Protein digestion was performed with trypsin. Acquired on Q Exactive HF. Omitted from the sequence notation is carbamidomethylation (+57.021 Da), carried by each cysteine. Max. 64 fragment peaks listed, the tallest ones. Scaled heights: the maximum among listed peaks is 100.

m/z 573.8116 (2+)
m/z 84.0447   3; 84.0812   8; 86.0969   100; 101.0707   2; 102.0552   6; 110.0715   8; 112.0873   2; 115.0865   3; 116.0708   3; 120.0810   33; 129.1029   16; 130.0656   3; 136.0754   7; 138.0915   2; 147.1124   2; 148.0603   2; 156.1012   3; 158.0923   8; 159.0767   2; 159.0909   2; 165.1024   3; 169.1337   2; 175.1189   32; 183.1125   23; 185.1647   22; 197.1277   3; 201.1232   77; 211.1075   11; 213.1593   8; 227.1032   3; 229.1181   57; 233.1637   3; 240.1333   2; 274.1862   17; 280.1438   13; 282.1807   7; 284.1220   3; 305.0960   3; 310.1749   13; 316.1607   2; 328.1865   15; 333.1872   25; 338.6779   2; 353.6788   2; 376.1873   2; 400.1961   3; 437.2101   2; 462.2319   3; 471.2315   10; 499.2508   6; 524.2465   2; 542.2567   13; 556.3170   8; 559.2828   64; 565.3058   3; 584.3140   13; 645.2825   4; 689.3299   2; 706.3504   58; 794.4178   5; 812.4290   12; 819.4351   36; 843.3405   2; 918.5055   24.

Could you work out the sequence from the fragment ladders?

The precursor is at m/z 573.8116, its charge is 2+, and its neutral mass is 1145.609 Da.

The y series goes from the C-terminus, and its starting value is water plus a proton (19.018):
y1 175.1189: +156.1011 = R
y3 333.1872: +158.0683 = perhaps A + S, or G + T (order unknown)
y4 462.2319: +129.0447 = E
y5 559.2828: +97.0509 = P
y6 706.3504: +147.0676 = F
y7 819.4351: +113.0847 = L/I
y8 918.5055: +99.0704 = V
Last y ion to whole peptide (MH+): 228.11 = perhaps D + L/I, or E + V, or M + P (order unknown)

b series, read from the N-terminus, starting from a proton (1.007):
b2 229.1181: +228.1108 = perhaps D + L/I, or E + V, or M + P (order unknown)
b3 328.1865: +99.0684 = V

The steps fix (228.1108 Da)VLFPE(158.0683 Da)R, where a mass stands for residues that they leave open. Mass does not tell L from I, so L stands for either.

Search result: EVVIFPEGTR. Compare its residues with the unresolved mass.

228.1108 = EV (calculated 228.111)
158.0683 = GT (calculated 158.069)
Calculated mass 1145.608 Da; observed 1145.609 Da.

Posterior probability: 99%
Peak assignments:
m/z 84.0447: imm(E-H2O)
m/z 86.0969: imm(L/I)
m/z 102.0552: a1
m/z 112.0873: imm(R-NH3)
m/z 120.0810: imm(F)
m/z 158.0923: y1-NH3
m/z 159.0767: int GT
m/z 175.1189: y1
m/z 185.1647: int VI-CO
m/z 201.1232: a2
m/z 211.1075: b2-H2O
m/z 213.1593: int VI
m/z 227.1032: int PE
m/z 229.1181: b2
m/z 280.1438: y5²⁺
m/z 284.1220: int PEG
m/z 310.1749: b3-H2O
m/z 316.1607: y3-NH3
m/z 328.1865: b3
m/z 333.1872: y3
m/z 353.6788: y6²⁺
m/z 462.2319: y4
m/z 542.2567: y5-NH3
m/z 559.2828: y5
m/z 689.3299: y6-NH3
m/z 706.3504: y6
m/z 819.4351: y7
m/z 918.5055: y8